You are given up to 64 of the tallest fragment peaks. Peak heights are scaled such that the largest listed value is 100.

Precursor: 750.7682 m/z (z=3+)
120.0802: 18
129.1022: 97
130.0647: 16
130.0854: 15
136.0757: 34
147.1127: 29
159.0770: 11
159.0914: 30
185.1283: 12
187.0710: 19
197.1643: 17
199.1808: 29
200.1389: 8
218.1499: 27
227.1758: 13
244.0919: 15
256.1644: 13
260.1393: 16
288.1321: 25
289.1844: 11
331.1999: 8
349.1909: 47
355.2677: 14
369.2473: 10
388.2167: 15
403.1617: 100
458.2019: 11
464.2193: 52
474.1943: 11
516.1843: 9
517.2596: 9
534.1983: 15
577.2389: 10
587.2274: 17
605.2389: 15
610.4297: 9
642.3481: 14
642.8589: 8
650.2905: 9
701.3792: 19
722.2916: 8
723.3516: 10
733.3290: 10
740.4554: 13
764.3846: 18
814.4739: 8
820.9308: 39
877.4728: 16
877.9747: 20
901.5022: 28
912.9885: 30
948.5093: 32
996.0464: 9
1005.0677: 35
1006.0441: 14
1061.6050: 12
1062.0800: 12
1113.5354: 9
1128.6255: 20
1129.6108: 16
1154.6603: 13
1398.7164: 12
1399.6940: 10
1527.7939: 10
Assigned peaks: 147.11 y(1); 218.15 y(2); 289.18 y(3); 740.46 y(7); 1154.66 y(12); 642.35 y(13)^2+; 1398.72 y(14); 1527.79 y(15); 764.38 y(15)^2+; 820.93 y(16)^2+; 877.47 y(17)^2+; 912.99 y(18)^2+; 948.51 y(19)^2+; 1005.07 y(20)^2+; 1061.61 y(21)^2+; 355.27 b(3); 610.43 b(6); 129.10 y(1)-18; 130.09 y(1)-17; 200.14 y(2)-18; 996.05 y(20)-18^2+; 244.09 int. EGG; 256.16 int. LAA; 369.25 int. LLAA; 877.97 y(17)^2+ isotope
Candidates, best first:
* KLLAALLEDEGGSGRPLLQAAK, very strong, 99%
Formula: C99H172N28O31
Theoretical neutral mass: 2249.2743 Da
Share of listed intensity explained: 41%
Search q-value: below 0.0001
From protein: Talin-1 (TLN1, Q9Y490)
Taxon: Homo sapiens
Measured neutral mass: 2249.283 Da
Specificity: one end was not made by the enzyme

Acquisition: organism=Homo sapiens. Conditioned media (48 h supplement-free culture or L-PRF), 3 kDa ultrafiltration, BCA assay, 10 µg protein trypsin digested; 0.5 µg peptides on Ultimate 3000 nano-LC with Orbitrap Exploris 480, label-free quantitation. Conditions of this sample: material: L-PRF conditioned medium; extract: conditioned medium, 3 kDa ultrafiltration. Enzyme: trypsin. Fragmentation | HCD.